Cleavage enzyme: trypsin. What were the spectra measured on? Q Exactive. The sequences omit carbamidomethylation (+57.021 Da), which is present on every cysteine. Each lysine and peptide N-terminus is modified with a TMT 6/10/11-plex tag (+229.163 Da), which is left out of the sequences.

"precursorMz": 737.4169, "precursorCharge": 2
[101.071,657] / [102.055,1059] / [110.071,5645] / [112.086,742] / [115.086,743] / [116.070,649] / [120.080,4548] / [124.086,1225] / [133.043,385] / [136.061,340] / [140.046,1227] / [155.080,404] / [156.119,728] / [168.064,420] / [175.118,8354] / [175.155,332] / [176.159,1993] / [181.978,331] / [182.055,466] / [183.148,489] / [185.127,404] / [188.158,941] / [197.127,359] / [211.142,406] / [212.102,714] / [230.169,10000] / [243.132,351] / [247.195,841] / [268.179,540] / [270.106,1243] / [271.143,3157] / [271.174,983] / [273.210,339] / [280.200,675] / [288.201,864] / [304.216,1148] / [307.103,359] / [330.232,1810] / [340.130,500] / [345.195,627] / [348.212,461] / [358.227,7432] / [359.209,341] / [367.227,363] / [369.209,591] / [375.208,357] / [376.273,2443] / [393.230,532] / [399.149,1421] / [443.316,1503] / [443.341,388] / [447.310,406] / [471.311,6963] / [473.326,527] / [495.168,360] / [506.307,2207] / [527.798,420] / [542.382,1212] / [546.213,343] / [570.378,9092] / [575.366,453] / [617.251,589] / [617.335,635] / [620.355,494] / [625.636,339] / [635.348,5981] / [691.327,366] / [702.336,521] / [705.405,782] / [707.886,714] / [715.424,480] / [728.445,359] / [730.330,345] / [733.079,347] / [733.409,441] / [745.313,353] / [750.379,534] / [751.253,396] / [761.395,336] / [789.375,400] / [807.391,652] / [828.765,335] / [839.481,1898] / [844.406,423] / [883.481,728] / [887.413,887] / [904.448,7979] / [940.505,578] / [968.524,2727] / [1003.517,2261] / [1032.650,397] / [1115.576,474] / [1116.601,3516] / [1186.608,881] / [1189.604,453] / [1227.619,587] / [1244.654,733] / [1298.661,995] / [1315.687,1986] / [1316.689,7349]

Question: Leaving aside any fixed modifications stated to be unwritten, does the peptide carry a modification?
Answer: No modifications to list.

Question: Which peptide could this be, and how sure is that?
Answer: {"QLVPGDEFALR": 0.99}

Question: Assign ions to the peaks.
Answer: 101.071: imm Q | 102.055: imm E | 112.086: imm R-NH3 | 120.080: imm F | 155.080: internal PG | 175.118: y(1) | 185.127: internal AL | 197.127: internal VP | 230.169: whole tag | 270.106: internal PGD | 271.174: y(2)-NH3 | 288.201: y(2) | 330.232: a(1) | 358.227: b(1) | 399.149: internal PGDE | 443.316: a(2) | 471.311: b(2) | 506.307: y(4) | 542.382: a(3) | 546.213: internal PGDEF | 570.378: b(3) | 617.251: internal PGDEFA | 617.335: y(5)-H2O | 635.348: y(5) | 750.379: y(6) | 789.375: y(7)-H2O | 807.391: y(7) | 839.481: b(6) | 887.413: y(8)-NH3 | 904.448: y(8) | 968.524: b(7) | 1003.517: y(9) | 1115.576: b(8) | 1116.601: y(10)

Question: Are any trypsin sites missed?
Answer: It has none.

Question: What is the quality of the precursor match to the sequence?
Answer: Calculated m/z 737.4168 implies an error of +0.2 ppm.

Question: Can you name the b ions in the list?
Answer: b1, b2, b3, b6, b7 and b8.